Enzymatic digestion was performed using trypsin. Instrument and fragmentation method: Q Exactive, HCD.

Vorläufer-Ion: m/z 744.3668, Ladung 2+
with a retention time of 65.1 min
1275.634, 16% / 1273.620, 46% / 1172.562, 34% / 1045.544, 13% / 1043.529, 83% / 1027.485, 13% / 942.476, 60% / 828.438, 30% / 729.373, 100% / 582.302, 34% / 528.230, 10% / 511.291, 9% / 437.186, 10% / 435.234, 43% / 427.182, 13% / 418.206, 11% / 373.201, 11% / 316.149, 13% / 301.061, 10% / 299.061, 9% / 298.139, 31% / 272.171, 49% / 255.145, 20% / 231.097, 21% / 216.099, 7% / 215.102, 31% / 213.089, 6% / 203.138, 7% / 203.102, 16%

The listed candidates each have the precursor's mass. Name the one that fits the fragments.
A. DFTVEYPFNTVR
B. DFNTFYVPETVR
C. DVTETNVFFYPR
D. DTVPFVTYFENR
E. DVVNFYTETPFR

C

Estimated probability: 99%
Fragment assignments:
mz,ion
203.102,internal TE-28
213.089,internal TE-18
215.102,b2
216.099,internal TN
231.097,internal TE
255.145,y2-17
272.171,y2
298.139,b3-18
316.149,b3
418.206,y3-17
427.182,b4-18
435.234,y3
528.230,b5-18
582.302,y4
729.373,y5
828.438,y6
942.476,y7
1043.529,y8
1172.562,y9
1273.620,y10